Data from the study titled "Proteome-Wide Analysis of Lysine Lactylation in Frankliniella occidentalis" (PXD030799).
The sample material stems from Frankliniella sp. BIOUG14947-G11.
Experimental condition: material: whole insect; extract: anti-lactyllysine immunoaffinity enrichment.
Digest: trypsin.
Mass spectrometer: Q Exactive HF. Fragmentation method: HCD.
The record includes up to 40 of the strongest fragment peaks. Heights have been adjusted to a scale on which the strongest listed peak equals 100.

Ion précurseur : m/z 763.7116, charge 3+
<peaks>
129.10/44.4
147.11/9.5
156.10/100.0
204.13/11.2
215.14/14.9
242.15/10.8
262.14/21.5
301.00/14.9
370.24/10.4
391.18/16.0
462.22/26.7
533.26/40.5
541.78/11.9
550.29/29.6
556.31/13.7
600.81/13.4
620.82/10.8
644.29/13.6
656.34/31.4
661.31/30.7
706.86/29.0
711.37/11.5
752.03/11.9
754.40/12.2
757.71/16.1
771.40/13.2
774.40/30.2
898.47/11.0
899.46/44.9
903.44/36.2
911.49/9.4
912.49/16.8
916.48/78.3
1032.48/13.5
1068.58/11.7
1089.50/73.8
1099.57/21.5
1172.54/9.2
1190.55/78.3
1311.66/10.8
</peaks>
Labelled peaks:
147.11 → y1
262.14 → y2
391.18 → y3
462.22 → y4
533.26 → y5
661.31 → y6
774.40 → y7
903.44 → y8
1032.48 → y9
1089.50 → y10
1190.55 → y11
370.24 → b3
556.31 → b5
771.40 → b7
899.46 → b8
1099.57 → b9
550.29 → b9(2+)
600.81 → b10(2+)
129.10 → y1-H2O
644.29 → y6-NH3
1172.54 → y11-H2O
541.78 → b9-NH3(2+)
757.71 → precursor-H2O(3+)
242.15 → internal-LQ
Candidate: KLQGETNQK(lac)TGEELQAAEDK (0.90)
Modified residues: lactylation on K9 | Formula: C94H157N27O39 | Calculated monoisotopic mass: 2288.1132 Da | Bond coverage: 15 of 19 | Precursor neutral mass: 2288.113 Da